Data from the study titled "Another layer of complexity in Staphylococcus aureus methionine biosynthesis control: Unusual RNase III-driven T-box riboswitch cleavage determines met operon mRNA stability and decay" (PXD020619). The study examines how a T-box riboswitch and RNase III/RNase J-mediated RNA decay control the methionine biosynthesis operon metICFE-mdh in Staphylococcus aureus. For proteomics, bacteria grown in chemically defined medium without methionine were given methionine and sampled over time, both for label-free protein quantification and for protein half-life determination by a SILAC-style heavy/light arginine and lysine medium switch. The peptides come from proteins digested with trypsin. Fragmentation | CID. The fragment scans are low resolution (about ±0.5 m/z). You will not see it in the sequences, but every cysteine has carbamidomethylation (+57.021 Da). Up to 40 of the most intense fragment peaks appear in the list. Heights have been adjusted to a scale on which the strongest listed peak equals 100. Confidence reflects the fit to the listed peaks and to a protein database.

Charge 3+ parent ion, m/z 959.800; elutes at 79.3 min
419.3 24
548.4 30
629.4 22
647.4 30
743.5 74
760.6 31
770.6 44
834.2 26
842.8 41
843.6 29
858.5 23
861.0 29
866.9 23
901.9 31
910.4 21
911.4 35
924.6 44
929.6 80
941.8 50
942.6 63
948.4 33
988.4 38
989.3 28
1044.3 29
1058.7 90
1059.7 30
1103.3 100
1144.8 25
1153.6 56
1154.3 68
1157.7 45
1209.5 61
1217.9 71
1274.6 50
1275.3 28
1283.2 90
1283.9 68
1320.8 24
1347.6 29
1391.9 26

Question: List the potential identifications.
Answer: AGAIMQTTQGAYGHVAYVESVNSNGSVR[+10.0083] - 99%

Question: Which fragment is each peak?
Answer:
y6	629.4
y7	743.5
y16-H2O++	834.2
y8 or y16++	842.8
b17++	861.0
b18++	910.4
y17++	924.6
y9	929.6
y19++	988.4
y10	1058.7
y10 M+1	1059.7
y21++	1103.3
y22-H2O++	1144.8
y22++	1153.6
y11	1157.7
y23++	1217.9
y24++	1283.2
y12	1320.8
b27++	1347.6
y13	1391.9

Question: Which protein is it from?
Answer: Staphylococcal secretory antigen ssaA2 (ssaA2, Q99RX4), residues 210 to 237.

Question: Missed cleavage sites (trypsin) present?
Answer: There are none.